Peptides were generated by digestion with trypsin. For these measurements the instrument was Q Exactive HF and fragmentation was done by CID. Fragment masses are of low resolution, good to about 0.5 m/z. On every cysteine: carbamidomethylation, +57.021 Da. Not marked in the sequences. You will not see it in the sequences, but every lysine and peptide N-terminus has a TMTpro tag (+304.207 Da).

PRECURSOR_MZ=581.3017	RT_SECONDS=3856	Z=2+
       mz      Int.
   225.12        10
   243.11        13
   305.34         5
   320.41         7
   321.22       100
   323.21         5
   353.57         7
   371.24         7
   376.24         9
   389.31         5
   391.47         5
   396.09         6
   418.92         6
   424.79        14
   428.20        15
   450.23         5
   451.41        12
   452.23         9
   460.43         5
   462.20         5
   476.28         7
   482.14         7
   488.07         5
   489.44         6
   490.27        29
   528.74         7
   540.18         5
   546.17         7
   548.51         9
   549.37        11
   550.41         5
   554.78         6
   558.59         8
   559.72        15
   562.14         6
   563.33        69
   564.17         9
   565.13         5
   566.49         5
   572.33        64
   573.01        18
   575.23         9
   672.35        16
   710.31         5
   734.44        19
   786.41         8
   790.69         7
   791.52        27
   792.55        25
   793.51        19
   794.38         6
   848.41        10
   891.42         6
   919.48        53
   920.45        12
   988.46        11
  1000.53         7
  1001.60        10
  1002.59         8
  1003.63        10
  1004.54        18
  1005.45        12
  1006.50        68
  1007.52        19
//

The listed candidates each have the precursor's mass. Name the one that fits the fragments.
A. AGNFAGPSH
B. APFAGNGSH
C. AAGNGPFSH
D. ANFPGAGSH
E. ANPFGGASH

Answer: E (ANPFGGASH).

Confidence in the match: confident
Ion assignments:
225.12,y2-H2O
243.11,y2
371.24,y4
376.24,b1
428.20,y5
462.20,a2
490.27,b2
572.33,prec-H2O 2+
575.23,y6
672.35,y7
734.44,b4
786.41,y8
791.52,b5
848.41,b6
919.48,b7
920.45,b7 isotope
988.46,b8-H2O
1006.50,b8
1007.52,b8 isotope